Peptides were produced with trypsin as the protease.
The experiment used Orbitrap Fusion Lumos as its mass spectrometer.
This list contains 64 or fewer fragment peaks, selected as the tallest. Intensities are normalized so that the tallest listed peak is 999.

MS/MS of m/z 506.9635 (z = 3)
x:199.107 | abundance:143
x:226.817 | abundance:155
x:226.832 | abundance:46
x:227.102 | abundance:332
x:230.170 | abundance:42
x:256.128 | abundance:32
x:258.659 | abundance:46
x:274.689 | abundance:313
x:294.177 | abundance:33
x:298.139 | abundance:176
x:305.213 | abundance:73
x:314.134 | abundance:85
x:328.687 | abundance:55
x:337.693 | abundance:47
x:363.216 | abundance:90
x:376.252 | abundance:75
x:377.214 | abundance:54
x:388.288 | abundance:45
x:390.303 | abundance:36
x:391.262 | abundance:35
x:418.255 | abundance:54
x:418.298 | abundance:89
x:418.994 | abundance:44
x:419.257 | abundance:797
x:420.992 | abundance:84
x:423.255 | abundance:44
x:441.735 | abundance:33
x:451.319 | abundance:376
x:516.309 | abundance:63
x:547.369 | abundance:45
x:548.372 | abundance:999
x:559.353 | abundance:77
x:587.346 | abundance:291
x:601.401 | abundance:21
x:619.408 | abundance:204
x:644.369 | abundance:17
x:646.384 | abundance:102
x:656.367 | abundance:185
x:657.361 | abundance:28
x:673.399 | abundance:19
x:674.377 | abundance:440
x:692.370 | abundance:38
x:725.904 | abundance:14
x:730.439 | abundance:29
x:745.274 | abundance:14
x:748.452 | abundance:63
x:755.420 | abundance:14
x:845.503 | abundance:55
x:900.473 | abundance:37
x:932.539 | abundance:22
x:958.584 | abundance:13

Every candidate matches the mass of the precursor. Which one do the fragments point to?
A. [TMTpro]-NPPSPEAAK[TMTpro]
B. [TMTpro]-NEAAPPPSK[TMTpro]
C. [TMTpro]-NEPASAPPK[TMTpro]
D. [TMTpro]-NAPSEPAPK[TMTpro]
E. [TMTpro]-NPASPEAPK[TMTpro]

E
The matched b and y ions number 3 for A, 2 for B, 4 for C, 11 for D and 13 for E.

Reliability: near certain
Peak identities:
m/z 199.107: int. PE-CO
m/z 227.102: int. PE
m/z 256.128: int. PAS
m/z 274.689: y2++
m/z 298.139: int. PEA
m/z 305.213: intact tag
m/z 314.134: int. SPE
m/z 391.262: a1
m/z 419.257: b1
m/z 423.255: y5++
m/z 451.319: y1
m/z 516.309: b2
m/z 548.372: y2
m/z 559.353: a3
m/z 587.346: b3
m/z 601.401: y3-H2O
m/z 619.408: y3
m/z 646.384: a4
m/z 656.367: b4-H2O
m/z 674.377: b4
m/z 730.439: y4-H2O
m/z 748.452: y4
m/z 845.503: y5
m/z 900.473: b6
m/z 932.539: y6